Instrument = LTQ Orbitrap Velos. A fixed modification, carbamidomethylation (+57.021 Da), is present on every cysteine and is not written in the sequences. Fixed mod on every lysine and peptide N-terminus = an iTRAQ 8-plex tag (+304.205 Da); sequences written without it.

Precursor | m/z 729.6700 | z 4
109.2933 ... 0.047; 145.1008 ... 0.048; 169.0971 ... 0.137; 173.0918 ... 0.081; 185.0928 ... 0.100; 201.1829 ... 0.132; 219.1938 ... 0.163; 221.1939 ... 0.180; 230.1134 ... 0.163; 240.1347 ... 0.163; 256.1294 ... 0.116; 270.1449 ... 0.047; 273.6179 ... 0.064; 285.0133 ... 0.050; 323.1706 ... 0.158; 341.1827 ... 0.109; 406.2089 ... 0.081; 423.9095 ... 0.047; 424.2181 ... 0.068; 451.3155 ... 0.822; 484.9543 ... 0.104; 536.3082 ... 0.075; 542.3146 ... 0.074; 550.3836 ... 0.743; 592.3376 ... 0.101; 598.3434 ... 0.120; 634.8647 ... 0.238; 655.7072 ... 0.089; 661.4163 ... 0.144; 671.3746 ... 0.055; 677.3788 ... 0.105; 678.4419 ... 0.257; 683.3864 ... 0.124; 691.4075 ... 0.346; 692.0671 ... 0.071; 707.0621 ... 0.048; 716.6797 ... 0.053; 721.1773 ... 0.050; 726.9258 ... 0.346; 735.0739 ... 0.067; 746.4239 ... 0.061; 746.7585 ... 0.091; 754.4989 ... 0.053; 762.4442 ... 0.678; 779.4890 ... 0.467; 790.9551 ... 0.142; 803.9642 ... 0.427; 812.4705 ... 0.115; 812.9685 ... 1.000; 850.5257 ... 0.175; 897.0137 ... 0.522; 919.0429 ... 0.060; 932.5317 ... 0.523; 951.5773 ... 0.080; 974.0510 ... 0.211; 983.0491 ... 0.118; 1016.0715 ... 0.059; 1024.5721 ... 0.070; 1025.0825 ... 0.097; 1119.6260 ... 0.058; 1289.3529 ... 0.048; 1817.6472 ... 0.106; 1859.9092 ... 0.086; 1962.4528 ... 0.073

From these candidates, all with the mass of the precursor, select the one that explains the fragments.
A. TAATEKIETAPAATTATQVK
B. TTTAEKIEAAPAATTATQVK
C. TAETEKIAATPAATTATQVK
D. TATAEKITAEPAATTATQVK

Choice C (TAETEKIAATPAATTATQVK).

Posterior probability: 0.99
Fragment matches:
mz,ion
169.0971,PA internal
173.0918,AT internal
230.1134,TQ internal
240.1347,PAA internal
270.1449,ATP internal
341.1827,AATP internal
451.3155,y1
550.3836,y2
634.8647,b6^2
661.4163,y3-NH3
678.4419,y3
691.4075,b7^2
726.9258,b8^2
762.4442,b9^2
779.4890,y4
803.9642,b10-H2O^2
812.9685,b10^2
850.5257,y5
897.0137,b12^2
932.5317,b13^2
951.5773,y6
974.0510,b14-H2O^2
983.0491,b14^2
1024.5721,b15-H2O^2
1025.0825,b15-H2O^2 13C
1119.6260,b17^2